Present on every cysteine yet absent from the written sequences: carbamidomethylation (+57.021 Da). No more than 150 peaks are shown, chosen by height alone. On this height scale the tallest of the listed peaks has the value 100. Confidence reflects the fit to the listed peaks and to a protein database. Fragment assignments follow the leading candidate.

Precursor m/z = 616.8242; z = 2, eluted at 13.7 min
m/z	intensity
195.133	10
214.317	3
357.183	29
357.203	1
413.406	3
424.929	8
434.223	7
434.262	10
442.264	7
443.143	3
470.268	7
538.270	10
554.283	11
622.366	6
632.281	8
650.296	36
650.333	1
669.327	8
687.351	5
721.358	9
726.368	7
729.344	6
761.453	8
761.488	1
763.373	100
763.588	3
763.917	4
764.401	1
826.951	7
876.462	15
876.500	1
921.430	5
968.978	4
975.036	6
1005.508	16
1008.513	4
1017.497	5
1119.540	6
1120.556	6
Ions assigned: 434.223 (y(3) +MQR), 650.296 (y(5) +DT), 763.373 (y(6) +L), 876.462 (y(7) +I), 1005.508 (y(8) +E), 1119.540 (y(9) +N), 357.183 (b(3) +LNE), 470.268 (b(4) +I), 632.281 (y(5)-H2O)
Best match: LNEILDTMQR (secure)
Formula: C51H89N15O18S
Theoretical neutral mass: 1231.6231 Da
Explained intensity: 58%
Measured neutral mass: 1231.634 Da

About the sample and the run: The sample: organism: Vibrio parahaemolyticus; strain: RIMD2210633. Enzyme: trypsin.